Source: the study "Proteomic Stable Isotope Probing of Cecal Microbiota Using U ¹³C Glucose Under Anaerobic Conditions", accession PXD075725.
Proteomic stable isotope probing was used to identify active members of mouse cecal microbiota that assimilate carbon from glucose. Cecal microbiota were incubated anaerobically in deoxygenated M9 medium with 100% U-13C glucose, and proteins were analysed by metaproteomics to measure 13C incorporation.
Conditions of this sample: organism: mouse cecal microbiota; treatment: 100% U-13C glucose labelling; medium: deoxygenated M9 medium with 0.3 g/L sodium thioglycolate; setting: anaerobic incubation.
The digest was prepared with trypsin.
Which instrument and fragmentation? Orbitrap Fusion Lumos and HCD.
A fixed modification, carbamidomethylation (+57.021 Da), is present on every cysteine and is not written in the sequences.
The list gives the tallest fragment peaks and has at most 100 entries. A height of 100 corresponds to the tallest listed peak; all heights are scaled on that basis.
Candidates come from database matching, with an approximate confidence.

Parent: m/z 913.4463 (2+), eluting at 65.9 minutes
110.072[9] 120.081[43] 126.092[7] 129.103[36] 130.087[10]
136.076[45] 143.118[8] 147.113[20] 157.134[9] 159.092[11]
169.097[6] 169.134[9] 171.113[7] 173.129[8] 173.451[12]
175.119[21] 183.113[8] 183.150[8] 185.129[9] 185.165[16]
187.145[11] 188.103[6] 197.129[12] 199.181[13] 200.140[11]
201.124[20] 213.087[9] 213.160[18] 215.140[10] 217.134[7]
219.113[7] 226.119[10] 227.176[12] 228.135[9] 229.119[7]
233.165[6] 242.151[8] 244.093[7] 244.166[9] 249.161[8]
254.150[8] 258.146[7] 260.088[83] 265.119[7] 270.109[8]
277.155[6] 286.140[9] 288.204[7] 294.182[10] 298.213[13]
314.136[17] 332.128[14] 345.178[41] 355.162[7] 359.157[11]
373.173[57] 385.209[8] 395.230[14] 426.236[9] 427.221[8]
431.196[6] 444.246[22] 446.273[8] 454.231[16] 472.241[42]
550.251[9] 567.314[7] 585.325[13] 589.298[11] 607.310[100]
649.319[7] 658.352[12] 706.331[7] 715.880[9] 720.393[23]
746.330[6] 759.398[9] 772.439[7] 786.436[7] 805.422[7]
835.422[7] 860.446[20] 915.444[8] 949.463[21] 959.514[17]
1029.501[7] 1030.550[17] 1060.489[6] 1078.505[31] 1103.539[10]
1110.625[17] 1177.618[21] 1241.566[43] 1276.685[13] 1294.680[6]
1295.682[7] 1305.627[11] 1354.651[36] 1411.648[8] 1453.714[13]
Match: SGDIVLYENDLPDTFK
Certainty: secure
Mods: none
Molecular formula: C82H124N18O29
Theoretical neutral mass: 1824.8782 Da
Precursor error: -0.1 ppm
Explained intensity: 59%
Bonds covered: 12 of 15
Neutral mass: 1824.878 Da
Labelled peaks:
y1 147.113
y2 294.182
y3 395.230
y5 607.310
y6 720.393
y7 835.422
y8 949.463
y9 1078.505
y10 1241.566
y11 1354.651
y12 1453.714
b3 260.088
b4 373.173
b5 472.241
b6 585.325
y1-H2O 129.103
y1-NH3 130.087
y2-NH3 277.155
y5-H2O 589.298
y9-H2O 1060.489
b4-H2O 355.162
b5-H2O 454.231
b6-H2O 567.314
a4 345.178
a5 444.246
internal IV-CO 185.165
internal DI-CO 201.124
internal PD 213.087
internal IV 213.160
internal DI 229.119
internal EN 244.093
internal GDI 286.140
internal PDT 314.136
internal GDIV 385.209
internal LPDT 427.221
imm F 120.081
imm Y 136.076
Probable co-eluting peptide: ADTYVVFAVTTPDIGTR, 2+, precursor 913.47. Ions: y1 175.119, y4 446.273, b5 550.251, b6 649.319, y6 658.352, y7 759.398, y8 860.446, y9 959.514, y10 1030.550, y11 1177.618, y12 1276.685